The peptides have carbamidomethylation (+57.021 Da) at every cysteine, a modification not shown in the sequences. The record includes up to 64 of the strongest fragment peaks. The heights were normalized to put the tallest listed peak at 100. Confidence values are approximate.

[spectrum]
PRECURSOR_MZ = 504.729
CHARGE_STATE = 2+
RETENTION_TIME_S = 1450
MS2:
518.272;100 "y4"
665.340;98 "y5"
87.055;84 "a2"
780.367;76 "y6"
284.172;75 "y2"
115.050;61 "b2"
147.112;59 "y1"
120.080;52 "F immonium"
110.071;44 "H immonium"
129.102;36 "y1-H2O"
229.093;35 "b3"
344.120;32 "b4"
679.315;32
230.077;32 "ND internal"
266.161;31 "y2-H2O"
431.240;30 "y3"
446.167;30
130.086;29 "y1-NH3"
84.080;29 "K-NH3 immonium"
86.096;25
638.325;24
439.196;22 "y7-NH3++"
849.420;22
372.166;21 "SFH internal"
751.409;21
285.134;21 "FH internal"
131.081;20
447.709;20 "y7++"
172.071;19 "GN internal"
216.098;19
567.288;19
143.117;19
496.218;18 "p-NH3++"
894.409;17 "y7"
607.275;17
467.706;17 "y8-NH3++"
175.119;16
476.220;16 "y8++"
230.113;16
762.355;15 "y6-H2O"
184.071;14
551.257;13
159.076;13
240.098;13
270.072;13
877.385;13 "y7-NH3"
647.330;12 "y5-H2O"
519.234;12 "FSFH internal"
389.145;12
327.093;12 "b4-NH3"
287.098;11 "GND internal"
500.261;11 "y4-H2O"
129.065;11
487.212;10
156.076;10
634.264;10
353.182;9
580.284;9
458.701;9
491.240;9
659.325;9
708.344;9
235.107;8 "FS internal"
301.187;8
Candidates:
1) GGNDFSFHK | very high
PTMs: none | Formula: C45H61N13O14 | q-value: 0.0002 | Order taken from the database: none

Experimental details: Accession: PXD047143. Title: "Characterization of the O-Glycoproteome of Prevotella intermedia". Species: Prevotella intermedia ATCC 25611 = DSM 20706. Conditions of this sample: strain: ATCC 25611. Protease used: trypsin. MS used: Orbitrap Fusion Lumos.